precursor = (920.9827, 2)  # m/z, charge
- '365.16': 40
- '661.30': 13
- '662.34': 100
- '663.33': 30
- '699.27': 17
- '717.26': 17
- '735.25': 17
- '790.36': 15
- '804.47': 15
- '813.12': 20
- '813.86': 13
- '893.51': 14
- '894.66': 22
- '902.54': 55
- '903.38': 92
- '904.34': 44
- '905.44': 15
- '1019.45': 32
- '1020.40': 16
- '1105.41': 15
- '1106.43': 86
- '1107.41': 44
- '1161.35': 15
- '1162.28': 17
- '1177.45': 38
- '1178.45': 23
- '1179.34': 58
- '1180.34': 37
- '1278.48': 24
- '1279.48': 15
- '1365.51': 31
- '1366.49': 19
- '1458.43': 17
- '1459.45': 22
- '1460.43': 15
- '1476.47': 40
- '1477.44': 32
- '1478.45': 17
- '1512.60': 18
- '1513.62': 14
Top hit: SQIFSTASDNQPTVTIK(+4.03)
ID confidence: confident
Theoretical neutral mass: 1839.9516 Da; Precursor mass error: -0.4 ppm; Bonds covered: 11 of 16; From protein: Endoplasmic reticulum chaperone BiP (HSPA5, P11021); Protein positions: 448-464; Neutral mass: 1839.951 Da; Order taken from the database: S1-Q2, P12-V14, T15-K17
Annotation: 365.16: y(3), 662.34: y(6), 663.33: y(6) isotope, 717.26: b(7)-H2O, 735.25: b(7), 790.36: y(7), 804.47: y(15)-H2O++, 813.12: y(15)++, 904.34: y(8), 905.44: y(8) isotope, 1019.45: y(9), 1020.40: y(9) isotope, 1106.43: y(10), 1107.41: y(10) isotope, 1161.35: b(11)-H2O, 1162.28: b(11)-NH3, 1177.45: y(11), 1178.45: y(11) isotope, 1179.34: b(11), 1180.34: b(11) isotope, 1278.48: y(12), 1279.48: y(12) isotope, 1365.51: y(13), 1366.49: y(13) isotope, 1458.43: b(14)-H2O, 1459.45: b(14)-NH3, 1460.43: b(14)-NH3 isotope, 1476.47: b(14), 1477.44: b(14) isotope, 1512.60: y(14), 1513.62: y(14) isotope

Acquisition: Organism(s): Homo sapiens. SILAC-labelled 293T cells transfected with tagged constructs; streptavidin affinity purification; pooled samples on SDS-PAGE, in-gel trypsin digestion; nanoLC C18 reversed phase, Orbitrap Velos Pro, data-dependent Top20 CID. Digestion was done with trypsin. The instrument in this experiment was LTQ Orbitrap Velos. Fragment tolerance: 0.5 m/z.